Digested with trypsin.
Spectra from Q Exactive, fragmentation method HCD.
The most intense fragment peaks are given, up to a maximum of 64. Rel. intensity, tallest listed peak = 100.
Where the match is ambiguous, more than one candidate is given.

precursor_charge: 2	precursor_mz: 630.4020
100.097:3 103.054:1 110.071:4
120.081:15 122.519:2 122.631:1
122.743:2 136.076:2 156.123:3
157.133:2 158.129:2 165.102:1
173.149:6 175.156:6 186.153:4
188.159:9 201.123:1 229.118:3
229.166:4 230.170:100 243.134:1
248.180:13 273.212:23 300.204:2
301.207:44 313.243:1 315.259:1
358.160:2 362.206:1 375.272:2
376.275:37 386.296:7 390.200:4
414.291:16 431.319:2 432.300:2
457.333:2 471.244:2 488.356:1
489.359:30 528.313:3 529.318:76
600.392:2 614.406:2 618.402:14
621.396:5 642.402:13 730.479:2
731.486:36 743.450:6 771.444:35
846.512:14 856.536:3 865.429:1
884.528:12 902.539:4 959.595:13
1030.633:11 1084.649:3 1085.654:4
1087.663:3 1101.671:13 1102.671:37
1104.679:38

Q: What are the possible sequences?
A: [TMT6plex]-ALDLELK[TMT6plex]
How sure: 99%

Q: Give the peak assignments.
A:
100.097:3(none) 103.054:1(none) 110.071:4(none)
120.081:15(none) 122.519:2(none) 122.631:1(none)
122.743:2(none) 136.076:2(none) 156.123:3(none)
157.133:2(none) 158.129:2(none) 165.102:1(none)
173.149:6(none) 175.156:6(none) 186.153:4(none)
188.159:9(none) 201.123:1(int. LD-CO) 229.118:3(int. LD)
229.166:4(none) 230.170:100(whole tag) 243.134:1(int. LE)
248.180:13(none) 273.212:23(a1) 300.204:2(none)
301.207:44(b1) 313.243:1(none) 315.259:1(none)
358.160:2(int. DLE) 362.206:1(none) 375.272:2(none)
376.275:37(y1) 386.296:7(a2) 390.200:4(none)
414.291:16(b2) 431.319:2(none) 432.300:2(none)
457.333:2(none) 471.244:2(int. LDLE) 488.356:1(none)
489.359:30(y2) 528.313:3(none) 529.318:76(b3)
600.392:2(y3-H2O) 614.406:2(a4) 618.402:14(y3)
621.396:5(precursor-H2O^2+) 642.402:13(b4) 730.479:2(none)
731.486:36(y4) 743.450:6(a5) 771.444:35(b5)
846.512:14(y5) 856.536:3(a6) 865.429:1(none)
884.528:12(b6) 902.539:4(none) 959.595:13(y6)
1030.633:11(none) 1084.649:3(none) 1085.654:4(none)
1087.663:3(none) 1101.671:13(none) 1102.671:37(none)
1104.679:38(none)

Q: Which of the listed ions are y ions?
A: y1, y2, y3, y4, y5 and y6.

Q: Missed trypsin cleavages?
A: Zero.